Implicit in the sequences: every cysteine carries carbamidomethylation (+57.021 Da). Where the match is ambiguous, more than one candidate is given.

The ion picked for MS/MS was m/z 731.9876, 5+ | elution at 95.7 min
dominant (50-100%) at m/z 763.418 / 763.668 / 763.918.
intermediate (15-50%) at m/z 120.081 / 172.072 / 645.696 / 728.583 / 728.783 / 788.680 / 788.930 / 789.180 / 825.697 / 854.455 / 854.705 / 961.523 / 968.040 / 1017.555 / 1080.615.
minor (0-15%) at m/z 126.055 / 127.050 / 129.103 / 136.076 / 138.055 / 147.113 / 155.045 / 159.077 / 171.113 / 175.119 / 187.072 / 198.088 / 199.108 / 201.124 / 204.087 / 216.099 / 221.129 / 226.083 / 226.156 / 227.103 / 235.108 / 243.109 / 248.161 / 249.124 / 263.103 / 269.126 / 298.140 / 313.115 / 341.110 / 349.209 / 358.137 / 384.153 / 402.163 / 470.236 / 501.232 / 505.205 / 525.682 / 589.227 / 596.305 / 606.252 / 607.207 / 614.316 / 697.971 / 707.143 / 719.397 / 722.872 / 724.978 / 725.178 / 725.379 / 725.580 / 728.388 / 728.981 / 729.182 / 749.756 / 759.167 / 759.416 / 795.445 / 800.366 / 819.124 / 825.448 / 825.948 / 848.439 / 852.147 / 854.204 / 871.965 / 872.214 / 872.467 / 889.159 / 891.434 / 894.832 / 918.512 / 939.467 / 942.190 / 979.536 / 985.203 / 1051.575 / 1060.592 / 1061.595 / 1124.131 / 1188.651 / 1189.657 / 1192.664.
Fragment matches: 175.119 y1 | 1192.664 y10 | 968.040 y17^2 | 645.696 y17^3 | 1080.615 y19^2 | 1124.131 y20^2 | 749.756 y20^3 | 795.445 y21^3 | 819.124 y22^3 | 852.147 y23^3 | 894.832 y24^3 | 918.512 y25^3 | 942.190 y26^3 | 985.203 y27^3 | 1017.555 y28^3 | 172.072 b2 | 243.109 b3 | 358.137 b4 | 505.205 b5 | 606.252 b6 | 155.045 b2-17 | 226.083 b3-17 | 341.110 b4-17 | 589.227 b6-17 | 728.388 parent-18^5 | 728.583 parent-17^5 | 298.140 internal PEA | 596.305 internal PEAAQV | 120.081 imm(F) | 728.783 parent-17^5 isotope | 728.981 parent-17^5 2nd isotope | 729.182 parent-17^5 3rd isotope
Ranking:
#1 GNADFTPEAAQVAHSPKPPAHINLRPSPNIQQPR: confident
Calculated mass: 3654.8768 Da
Explained intensity: 29%
Backbone bonds with an ion: 17 of 33
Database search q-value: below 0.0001
Protein match: Death-related protein (100216503, B8XWD7)
Residues the ladder does not order: G1-N2, P16-K17, P18-L24, R25-P33
Likely co-fragmented peptide: DASGAVIEEQITTK (2+), giving 147.113 y1 | 187.072 b2 | 248.161 y2 | 349.209 y3 | 402.163 b5 | 501.232 b6 | 614.316 b7 | 719.397 y6 | 848.439 y7 | 961.523 y8 | 1060.592 y9 | 1188.651 y11

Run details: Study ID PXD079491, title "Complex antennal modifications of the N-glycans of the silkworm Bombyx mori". Species sampled: Bombyx mori. Sample conditions: extract: HILIC glycopeptide enrichment, trypsin in-solution digest. Cleaved with trypsin. MS2 spectra: HCD, acquired on Q Exactive HF.